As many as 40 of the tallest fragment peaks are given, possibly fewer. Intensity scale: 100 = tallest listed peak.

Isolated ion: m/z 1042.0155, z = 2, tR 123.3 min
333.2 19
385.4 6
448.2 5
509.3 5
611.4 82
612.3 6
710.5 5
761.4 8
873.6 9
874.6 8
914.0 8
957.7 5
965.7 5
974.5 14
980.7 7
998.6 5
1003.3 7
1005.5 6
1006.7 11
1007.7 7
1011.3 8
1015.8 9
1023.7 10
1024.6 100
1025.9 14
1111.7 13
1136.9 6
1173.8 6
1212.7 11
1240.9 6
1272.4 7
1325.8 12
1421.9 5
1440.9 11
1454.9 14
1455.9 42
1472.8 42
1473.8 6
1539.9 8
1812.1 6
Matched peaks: 385.4 y3 | 611.4 y5 | 873.6 y7 | 974.5 y8 | 1111.7 y9 | 1212.7 y10 | 1325.8 y11 | 1440.9 y12 | 1539.9 y13 | 914.0 y15^2 | 1472.8 b12 | 1812.1 b15 | 957.7 y8-NH3 | 1454.9 b12-H2O | 1455.9 b12-NH3 | 612.3 y5 M+1 | 1473.8 b12 M+1
Interpretation: (cam)-QATWVDLTHTFDPEIPR
Estimated confidence: likely

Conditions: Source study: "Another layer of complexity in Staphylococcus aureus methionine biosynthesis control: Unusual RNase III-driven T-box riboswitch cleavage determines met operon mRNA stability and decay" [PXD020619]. The sample was prepared from Staphylococcus aureus subsp. aureus str. Newman. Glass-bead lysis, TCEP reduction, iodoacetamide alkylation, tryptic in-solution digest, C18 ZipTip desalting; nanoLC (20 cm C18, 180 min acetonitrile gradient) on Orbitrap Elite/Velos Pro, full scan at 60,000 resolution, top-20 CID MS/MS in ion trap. The sample: strain: Newman; material: cells; medium: chemically defined medium without methionine; treatment: methionine addition after methionine deprivation; dose: 10 mM methionine; time: 60 min after methionine addition; method: Orbitrap Elite, label-free. Digested with trypsin. The method of fragmentation was CID. Fragment m/z values are accurate only to about 0.5.